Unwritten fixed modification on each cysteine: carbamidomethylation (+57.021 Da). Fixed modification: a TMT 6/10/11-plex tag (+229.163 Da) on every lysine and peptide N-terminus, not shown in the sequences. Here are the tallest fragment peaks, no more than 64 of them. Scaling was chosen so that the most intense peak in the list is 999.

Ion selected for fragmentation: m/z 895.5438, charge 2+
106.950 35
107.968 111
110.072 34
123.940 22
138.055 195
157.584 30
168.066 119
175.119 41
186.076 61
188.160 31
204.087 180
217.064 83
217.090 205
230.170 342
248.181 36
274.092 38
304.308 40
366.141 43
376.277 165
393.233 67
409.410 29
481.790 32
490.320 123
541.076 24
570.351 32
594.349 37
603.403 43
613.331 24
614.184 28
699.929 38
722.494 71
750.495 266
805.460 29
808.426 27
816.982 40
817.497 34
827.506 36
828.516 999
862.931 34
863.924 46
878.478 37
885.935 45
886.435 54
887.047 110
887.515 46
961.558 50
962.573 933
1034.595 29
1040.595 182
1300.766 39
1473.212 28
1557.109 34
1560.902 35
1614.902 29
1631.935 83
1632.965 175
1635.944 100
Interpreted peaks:
| m/z | ion |
|---|---|
| 376.28 | y1+ +K |
| 490.32 | y2+ +N |
| 603.40 | y3+ +I |
| 828.52 | y5+ +PQ |
| 1040.60 | y7+ +PD |
| 393.23 | b1+ +Y |
| 750.50 | b2+ +K |
| 962.57 | b4+ +PD |
| 481.79 | b4++ |
| 594.35 | b6++ +PQ |
| 1300.77 | b7+ +I |
| 722.49 | a2+ |
| 230.17 | whole tag |
Proposed sequence: YKPDPQINK - 99%
Monoisotopic mass: 1789.0707 Da
Mass error: +1.3 ppm
Share of listed intensity explained: 56%
Bond coverage: 6 of 8
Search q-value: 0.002
Species: Rattus norvegicus
Neutral mass: 1789.073 Da
Stretches of unproven order: P3-D4, P5-Q6

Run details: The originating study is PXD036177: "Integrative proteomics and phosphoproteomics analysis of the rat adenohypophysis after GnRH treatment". The sample was taken from Rattus norvegicus. Cleavage enzyme: trypsin. The spectra come from Q Exactive HF, and fragmentation was by HCD.